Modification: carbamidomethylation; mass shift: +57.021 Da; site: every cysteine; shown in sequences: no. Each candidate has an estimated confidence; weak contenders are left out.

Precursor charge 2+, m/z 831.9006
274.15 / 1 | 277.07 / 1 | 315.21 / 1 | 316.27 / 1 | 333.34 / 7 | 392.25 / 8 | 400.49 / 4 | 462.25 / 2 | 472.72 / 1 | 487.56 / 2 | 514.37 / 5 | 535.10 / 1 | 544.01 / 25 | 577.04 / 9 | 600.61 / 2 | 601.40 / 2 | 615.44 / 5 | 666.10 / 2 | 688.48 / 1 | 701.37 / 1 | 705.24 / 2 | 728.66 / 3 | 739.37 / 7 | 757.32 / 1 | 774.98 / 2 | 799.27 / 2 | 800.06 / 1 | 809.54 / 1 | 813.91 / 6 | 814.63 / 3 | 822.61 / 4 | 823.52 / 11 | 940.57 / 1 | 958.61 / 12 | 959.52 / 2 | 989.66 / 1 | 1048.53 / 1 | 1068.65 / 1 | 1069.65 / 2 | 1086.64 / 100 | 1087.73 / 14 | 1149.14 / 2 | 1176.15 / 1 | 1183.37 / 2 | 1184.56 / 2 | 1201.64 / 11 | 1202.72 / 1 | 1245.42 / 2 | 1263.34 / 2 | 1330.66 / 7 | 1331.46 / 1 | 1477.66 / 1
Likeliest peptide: NAFEDPCTLTNPRK, very strong, 99%
Chemical formula: C70H111N21O24S
Monoisotopic mass: 1661.7832 Da
Error: +2.1 ppm
Bond coverage: 9 of 13
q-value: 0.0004
Organism: Acetobacterium wieringae
Measured neutral mass: 1661.787 Da
Peak labels: b3 (333.34), y3 (400.49), y4 (514.37), y9++ (544.01), b5 (577.04), y10++ (601.40), y5 (615.44), y6 (728.66), y12++ (739.37), y13++ (774.98), y9 (1086.64), y9 M+1 (1087.73), y10 (1201.64), y10 M+1 (1202.72), b11 (1263.34), y11 (1330.66), y11 M+1 (1331.46)

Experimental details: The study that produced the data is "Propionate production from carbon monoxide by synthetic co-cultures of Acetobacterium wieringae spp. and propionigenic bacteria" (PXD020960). Species listed for the study: Acetobacterium wieringae and Anaerotignum neopropionicum DSM 3847. Cleaved with trypsin. Spectra were acquired by CID fragmentation; the instrument was LTQ Orbitrap. Fragment tolerance: 0.5 m/z.